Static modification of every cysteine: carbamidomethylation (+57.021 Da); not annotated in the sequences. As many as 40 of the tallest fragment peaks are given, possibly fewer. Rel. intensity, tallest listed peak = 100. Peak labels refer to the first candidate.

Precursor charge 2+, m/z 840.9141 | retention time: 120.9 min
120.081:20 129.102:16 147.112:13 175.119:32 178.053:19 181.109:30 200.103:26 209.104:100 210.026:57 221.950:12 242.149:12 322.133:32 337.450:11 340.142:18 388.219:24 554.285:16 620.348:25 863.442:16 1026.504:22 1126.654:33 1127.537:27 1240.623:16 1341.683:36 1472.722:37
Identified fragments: imm F 120.081 | y1 175.119 | a2 181.109 | b2 209.104 | internal QL 242.149 | b3-H2O 322.133 | b3 340.142 | b5 554.285 | y5 620.348 | y8 863.442 | y9 1026.504 | y10 1127.537 | y11 1240.623 | y12 1341.683 | y13 1472.722
Leading candidate: HAMTITYGADGFQLR
Assignment confidence: very high
Calculated monoisotopic mass: 1679.8090 Da
Mass error: +2.8 ppm
Share of listed intensity explained: 67%
Backbone bonds with an ion: 8 of 14
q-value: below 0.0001
Source protein: Potassium voltage-gated channel, putative (LtaPh_1915600, A0A640KG64)
Location: 138-152
Species: Leishmania tarentolae
Observed mass: 1679.814 Da
Residues whose order the peaks leave open: H1-A2, G8-D10, G11-L14

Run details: The study's record names Leishmania tarentolae and Trypanosoma cruzi cruzi. Protein digestion was performed with trypsin. MS2 spectra: HCD, acquired on Q Exactive.